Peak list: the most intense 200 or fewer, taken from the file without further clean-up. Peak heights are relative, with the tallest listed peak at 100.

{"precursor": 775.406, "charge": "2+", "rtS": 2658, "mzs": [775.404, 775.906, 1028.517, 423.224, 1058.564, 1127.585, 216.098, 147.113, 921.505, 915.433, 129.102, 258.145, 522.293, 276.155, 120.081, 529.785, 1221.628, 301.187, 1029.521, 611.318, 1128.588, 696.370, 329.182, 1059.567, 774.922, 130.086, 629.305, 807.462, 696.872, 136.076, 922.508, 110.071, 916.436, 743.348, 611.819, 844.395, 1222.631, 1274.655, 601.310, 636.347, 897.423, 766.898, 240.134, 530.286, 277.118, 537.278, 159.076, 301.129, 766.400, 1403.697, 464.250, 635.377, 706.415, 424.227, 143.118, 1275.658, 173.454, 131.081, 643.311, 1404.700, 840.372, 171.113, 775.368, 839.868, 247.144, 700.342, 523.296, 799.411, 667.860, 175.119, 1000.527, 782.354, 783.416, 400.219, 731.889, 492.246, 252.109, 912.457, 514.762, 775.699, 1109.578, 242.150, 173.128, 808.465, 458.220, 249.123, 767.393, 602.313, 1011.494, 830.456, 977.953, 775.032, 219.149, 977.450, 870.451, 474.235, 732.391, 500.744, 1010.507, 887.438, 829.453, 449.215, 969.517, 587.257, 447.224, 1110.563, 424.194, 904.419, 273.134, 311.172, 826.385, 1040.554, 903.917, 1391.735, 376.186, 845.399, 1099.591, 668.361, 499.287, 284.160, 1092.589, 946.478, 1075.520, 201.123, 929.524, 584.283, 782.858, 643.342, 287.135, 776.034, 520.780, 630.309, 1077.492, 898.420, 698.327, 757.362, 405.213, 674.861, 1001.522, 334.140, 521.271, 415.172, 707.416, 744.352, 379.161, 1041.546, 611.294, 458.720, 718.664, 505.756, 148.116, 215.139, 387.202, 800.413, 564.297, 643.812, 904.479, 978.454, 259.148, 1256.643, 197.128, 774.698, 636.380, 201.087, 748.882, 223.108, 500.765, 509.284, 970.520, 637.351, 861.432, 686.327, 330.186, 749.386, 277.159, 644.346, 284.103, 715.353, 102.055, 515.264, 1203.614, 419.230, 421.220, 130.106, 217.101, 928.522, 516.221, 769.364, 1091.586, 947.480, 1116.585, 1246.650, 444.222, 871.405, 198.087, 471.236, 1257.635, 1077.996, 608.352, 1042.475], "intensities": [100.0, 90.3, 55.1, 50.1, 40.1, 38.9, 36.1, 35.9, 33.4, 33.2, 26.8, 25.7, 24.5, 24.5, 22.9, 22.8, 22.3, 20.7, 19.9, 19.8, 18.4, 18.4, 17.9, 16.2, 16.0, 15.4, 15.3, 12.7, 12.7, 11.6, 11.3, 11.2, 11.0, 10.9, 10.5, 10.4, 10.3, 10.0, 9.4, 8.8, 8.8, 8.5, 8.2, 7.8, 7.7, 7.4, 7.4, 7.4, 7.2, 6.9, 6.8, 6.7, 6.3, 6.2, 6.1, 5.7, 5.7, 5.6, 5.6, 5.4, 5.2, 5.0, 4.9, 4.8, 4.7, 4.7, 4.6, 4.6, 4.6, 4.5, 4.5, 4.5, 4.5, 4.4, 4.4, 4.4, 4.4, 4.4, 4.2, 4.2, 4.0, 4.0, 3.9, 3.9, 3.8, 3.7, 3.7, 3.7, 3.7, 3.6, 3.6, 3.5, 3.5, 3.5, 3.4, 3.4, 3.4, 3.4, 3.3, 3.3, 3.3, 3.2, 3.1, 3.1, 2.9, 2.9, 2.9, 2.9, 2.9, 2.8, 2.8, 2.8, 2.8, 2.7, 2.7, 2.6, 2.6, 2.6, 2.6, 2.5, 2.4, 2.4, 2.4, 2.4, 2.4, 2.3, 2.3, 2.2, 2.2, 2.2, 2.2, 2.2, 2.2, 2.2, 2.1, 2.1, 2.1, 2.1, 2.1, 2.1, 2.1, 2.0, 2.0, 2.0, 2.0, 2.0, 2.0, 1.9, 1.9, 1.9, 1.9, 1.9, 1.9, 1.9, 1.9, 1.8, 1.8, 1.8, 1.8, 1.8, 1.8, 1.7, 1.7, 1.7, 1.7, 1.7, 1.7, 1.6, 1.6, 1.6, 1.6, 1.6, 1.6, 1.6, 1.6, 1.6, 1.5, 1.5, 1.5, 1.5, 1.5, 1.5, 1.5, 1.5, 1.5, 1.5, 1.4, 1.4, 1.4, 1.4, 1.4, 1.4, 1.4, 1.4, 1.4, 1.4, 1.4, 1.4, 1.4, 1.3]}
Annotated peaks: y1 = 147.11 | y2 = 276.16 | y3 = 423.22 | y4 = 522.29 | y5 = 635.38 | y6 = 706.42 | y7 = 807.46 | y8 = 921.51 | y9 = 1058.56 | y9 2+ = 529.79 | y10 = 1221.63 | y10 2+ = 611.32 | y11 2+ = 667.86 | y12 = 1391.74 | y12 2+ = 696.37 | y13 2+ = 731.89 | b2 = 159.08 | b3 = 216.10 | b4 = 329.18 | b5 = 492.25 | b6 = 629.31 | b7 = 743.35 | b8 = 844.40 | b9 = 915.43 | b9 2+ = 458.22 | b10 = 1028.52 | b10 2+ = 514.76 | b11 = 1127.59 | b11 2+ = 564.30 | b12 = 1274.66 | b13 = 1403.70 | y1-H2O = 129.10 | y1-NH3 = 130.09 | y2-H2O = 258.15 | y3-H2O = 405.21 | y8-NH3 = 904.48 | y9-H2O = 1040.55 | y9-H2O 2+ = 520.78 | y9-NH3 2+ = 521.27 | y10-H2O = 1203.61 | b3-H2O = 198.09 | b4-H2O = 311.17 | b5-H2O = 474.24 | b6-H2O = 611.29 | b8-H2O = 826.39 | b9-H2O = 897.42 | b9-H2O 2+ = 449.22 | b10-H2O = 1010.51 | b10-NH3 = 1011.49 | b10-H2O 2+ = 505.76 | b11-H2O = 1109.58 | b11-NH3 = 1110.56 | b12-H2O = 1256.64 | a2 = 131.08 | a4 = 301.19 | a5 = 464.25 | a6 = 601.31 | a7 = 715.35 | a9 = 887.44 | a10 = 1000.53 | a11 = 1099.59 | parent-H2O 2+ = 766.40 | parent-NH3 2+ = 766.90 | parent 2+ = 775.40 | internal GL-CO = 143.12 | internal GL = 171.11 | internal VF-CO = 219.15 | internal AGL = 242.15 | internal VF = 247.14 | internal FE-CO = 249.12 | internal HN = 252.11 | internal YH-CO = 273.13 | internal FE = 277.12 | internal NTA = 287.14 | internal YH = 301.13 | internal VFE = 376.19 | internal NTAI = 400.22 | internal YHN = 415.17 | internal HNTA = 424.19 | internal GLYH = 471.24 | internal YHNT = 516.22 | E immonium = 102.06 | H immonium = 110.07 | F immonium = 120.08 | Y immonium = 136.08 | y1-H2O iso1 = 130.11 | y1 iso1 = 148.12 | b3 iso1 = 217.10 | y2-H2O iso1 = 259.15 | y2 iso1 = 277.16 | b4 iso1 = 330.19 | y3 iso1 = 424.23 | b9 2+ iso1 = 458.72 | b10 2+ iso1 = 515.26 | y4 iso1 = 523.30 | y9 2+ iso1 = 530.29 | a6 iso1 = 602.31 | y10 2+ iso1 = 611.82 | b6 iso1 = 630.31 | y5 iso1 = 636.38 | y11 2+ iso1 = 668.36 | y12 2+ iso1 = 696.87 | y6 iso1 = 707.42 | y13 2+ iso1 = 732.39 | b7 iso1 = 744.35 | parent-NH3 2+ iso1 = 767.39 | parent 2+ iso1 = 775.91 | y7 iso1 = 808.47 | b8 iso1 = 845.40 | b9-H2O iso1 = 898.42 | b9 iso1 = 916.44 | y8 iso1 = 922.51 | a10 iso1 = 1001.52 | b10 iso1 = 1029.52 | y9 iso1 = 1059.57 | b11 iso1 = 1128.59 | y10 iso1 = 1222.63 | b12 iso1 = 1275.66 | b13 iso1 = 1404.70
Candidate: SAGLYHNTAIVFEK
ID confidence: 99%
Also possible: nothing close
Matched intensity: 84% | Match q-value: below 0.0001 | Species: Sulfurospirillum multivorans | Neutral mass: 1548.797 Da | Order taken from the database: none

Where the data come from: Species in the dataset: Sulfurospirillum multivorans and Sulfurospirillum cavolei NBRC 109482. Recorded for this sample: material: cells; extract: crude extract, short SDS gel cleanup. Digestion protease: trypsin. Instrument = Orbitrap Fusion; fragmentation = HCD.